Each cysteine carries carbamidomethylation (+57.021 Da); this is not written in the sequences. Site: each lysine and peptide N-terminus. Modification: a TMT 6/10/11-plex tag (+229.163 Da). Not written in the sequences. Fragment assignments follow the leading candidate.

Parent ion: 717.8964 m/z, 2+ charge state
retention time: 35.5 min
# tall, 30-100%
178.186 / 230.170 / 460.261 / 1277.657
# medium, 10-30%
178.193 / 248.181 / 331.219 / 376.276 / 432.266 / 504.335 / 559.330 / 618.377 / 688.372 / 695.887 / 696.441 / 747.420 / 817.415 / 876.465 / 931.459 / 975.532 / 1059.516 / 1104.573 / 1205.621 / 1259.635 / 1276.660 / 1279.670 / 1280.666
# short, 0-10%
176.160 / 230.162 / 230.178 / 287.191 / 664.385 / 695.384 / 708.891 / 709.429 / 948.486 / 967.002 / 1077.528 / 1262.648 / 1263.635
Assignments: 230.17 is tag ion; 460.26 is b2; 688.37 is b4; 817.42 is b5; 747.42 is y4; 975.53 is y6; 559.33 is b3; 618.38 is y3; 876.47 is y5; 931.46 is b6; 376.28 is y1; 504.34 is y2; 1059.52 is b7; 331.22 is b1; 432.27 is a2; 1104.57 is y7; 708.89 is precursor-18(2+)
ID: TEVEENQK, probability 0.99
Modified residues: only the fixed ones
Formula: C55[13C]8H105N13[15N]2O22
Calculated monoisotopic mass: 1433.7768 Da
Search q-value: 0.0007

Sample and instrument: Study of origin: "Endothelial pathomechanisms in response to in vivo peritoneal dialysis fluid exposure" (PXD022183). Sample source (organism): Homo sapiens. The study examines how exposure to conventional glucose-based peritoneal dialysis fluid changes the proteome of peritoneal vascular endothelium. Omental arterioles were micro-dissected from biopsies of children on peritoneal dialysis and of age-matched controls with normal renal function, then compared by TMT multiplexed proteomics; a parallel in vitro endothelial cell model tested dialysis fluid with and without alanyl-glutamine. Proteins were cut into peptides with trypsin. Fragmentation was carried out by HCD, with Q Exactive as the instrument.